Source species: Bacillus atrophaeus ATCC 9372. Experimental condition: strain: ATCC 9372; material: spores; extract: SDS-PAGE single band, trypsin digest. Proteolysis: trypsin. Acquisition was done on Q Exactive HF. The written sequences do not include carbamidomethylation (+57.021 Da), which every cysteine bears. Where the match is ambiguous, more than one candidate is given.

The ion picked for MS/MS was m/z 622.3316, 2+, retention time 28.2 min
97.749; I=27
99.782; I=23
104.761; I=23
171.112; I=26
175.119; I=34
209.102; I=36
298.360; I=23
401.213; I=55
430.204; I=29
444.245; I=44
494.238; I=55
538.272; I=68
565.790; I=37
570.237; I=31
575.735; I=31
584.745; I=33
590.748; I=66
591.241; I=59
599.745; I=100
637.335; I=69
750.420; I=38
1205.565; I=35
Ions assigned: y1 +R = 175.119; y3 +PE = 401.213; y4 +H = 538.272; y5 +V = 637.335; y6 +I = 750.420; y7^2 +H = 444.245; y10^2 +GAD = 565.790; b2 +IG = 171.112; b5 +ADH = 494.238
Candidate: IGADHIVHPER
Estimated confidence: secure, 99%
Modified residues: none
Chemical formula: C54H86N18O16
Theoretical neutral mass: 1242.6469 Da
Precursor mass error: +1.4 ppm
Bond coverage: 8 of 10
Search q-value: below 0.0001
Measured neutral mass: 1242.649 Da
Residues whose order the peaks leave open: A3-D4, P9-E10